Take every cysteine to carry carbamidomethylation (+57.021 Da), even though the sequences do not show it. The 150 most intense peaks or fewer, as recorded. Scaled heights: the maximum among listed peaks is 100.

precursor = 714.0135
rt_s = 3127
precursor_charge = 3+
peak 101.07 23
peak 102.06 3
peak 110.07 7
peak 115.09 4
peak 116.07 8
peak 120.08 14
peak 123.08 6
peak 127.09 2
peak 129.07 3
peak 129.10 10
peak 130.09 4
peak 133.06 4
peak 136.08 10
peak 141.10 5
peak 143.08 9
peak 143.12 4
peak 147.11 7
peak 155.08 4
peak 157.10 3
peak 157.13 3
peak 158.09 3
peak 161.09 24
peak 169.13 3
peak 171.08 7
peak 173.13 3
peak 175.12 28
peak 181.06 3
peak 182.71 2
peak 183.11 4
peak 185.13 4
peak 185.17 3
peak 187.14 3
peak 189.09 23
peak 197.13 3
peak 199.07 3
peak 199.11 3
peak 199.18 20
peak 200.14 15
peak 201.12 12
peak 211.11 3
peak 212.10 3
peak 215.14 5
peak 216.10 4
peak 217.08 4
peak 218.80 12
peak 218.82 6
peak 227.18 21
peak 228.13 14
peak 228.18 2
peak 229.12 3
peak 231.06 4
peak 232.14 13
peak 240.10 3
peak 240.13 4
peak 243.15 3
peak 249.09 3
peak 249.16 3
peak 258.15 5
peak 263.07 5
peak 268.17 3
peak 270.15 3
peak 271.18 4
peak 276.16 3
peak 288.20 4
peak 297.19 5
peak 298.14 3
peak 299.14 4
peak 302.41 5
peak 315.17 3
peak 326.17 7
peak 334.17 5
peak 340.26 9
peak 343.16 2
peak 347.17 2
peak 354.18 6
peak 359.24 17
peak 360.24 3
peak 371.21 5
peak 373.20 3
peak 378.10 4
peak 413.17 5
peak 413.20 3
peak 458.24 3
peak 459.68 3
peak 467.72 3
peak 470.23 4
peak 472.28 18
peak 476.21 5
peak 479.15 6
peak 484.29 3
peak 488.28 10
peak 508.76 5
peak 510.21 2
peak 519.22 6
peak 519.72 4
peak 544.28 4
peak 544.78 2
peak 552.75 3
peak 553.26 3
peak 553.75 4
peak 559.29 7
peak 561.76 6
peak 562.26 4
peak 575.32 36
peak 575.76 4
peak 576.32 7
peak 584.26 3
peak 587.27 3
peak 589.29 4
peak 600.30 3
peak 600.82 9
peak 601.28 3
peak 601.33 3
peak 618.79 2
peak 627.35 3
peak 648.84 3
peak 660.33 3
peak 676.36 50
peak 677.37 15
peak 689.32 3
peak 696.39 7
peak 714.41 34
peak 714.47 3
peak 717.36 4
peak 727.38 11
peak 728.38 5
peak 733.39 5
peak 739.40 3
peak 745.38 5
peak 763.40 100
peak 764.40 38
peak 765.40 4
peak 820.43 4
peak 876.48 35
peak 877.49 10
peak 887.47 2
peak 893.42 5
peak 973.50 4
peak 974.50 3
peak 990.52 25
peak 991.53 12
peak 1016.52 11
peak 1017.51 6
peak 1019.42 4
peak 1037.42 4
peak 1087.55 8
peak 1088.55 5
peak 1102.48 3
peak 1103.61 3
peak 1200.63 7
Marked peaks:
ion	m/z
immonium Q	101.07
immonium E	102.06
AL-CO internal	157.13
y1-NH3	158.09
a2	161.09
b2-H2O	171.08
LS-CO internal	173.13
y1	175.12
LS-H2O internal	183.11
AL internal	185.13
b2	189.09
SE-H2O internal	199.07
LN-CO internal	200.14
LS internal	201.12
SQ internal	216.10
SE internal	217.08
LN internal	228.13
DL internal	229.12
DD internal	231.06
TM[Oxidation] internal	249.09
M[Oxidation]D internal	263.07
y2-NH3	271.18
y2	288.20
b3-H2O	299.14
NLS internal	315.17
DLN internal	343.16
y3	359.24
y3 isotope	360.24
QK[GG] internal	371.21
y7-H2O++	373.20
M[Oxidation]DD internal	378.10
SQK[GG] internal	458.24
TM[Oxidation]DD internal	479.15
y4	488.28
b8-H2O++	510.21
b8++	519.22
b8++ isotope	519.72
b4	559.29
y5	575.32
b9++	575.76
y5 isotope	576.32
b5	660.33
y6	676.36
y6 isotope	677.37
b11++	689.32
y7-H2O	745.38
y7	763.40
y7 isotope	764.40
y7 2nd isotope	765.40
y8	876.48
y8 isotope	877.49
y9-NH3	973.50
y9-NH3 isotope	974.50
y9	990.52
y9 isotope	991.53
b8-H2O	1019.42
b8	1037.42
y10	1103.61
y11-H2O	1200.63
Interpretation: TSQK[GG]TM[Oxidation]DDLNLSTSEALR
Conf.: 99%
Mods: a diglycine remnant of ubiquitin on K4 and oxidation on M6; Theoretical neutral mass: 2139.0114 Da; Error: +3.4 ppm; Share of listed intensity explained: 56%; Backbone bonds with an ion: 13 of 17; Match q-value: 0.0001; Source protein: Diacylglycerol kinase alpha (DGKA, P23743); Position in protein: 350-367; Organism: Homo sapiens; Measured neutral mass: 2139.019 Da; Stretches of unproven order: T1-S2, Q3-K4, M6-D8

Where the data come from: Sample from Homo sapiens. Conditions of this sample: strain: U2OS; material: cells; treatment: MG132 (proteasome inhibitor); dose: 10 µM; time: 4 h; medium: DMEM with 10% fetal bovine serum; extract: diGly (K-ε-GG) antibody enrichment; fraction: pool P1. The digestion used trypsin. Which instrument and fragmentation? Q Exactive and HCD.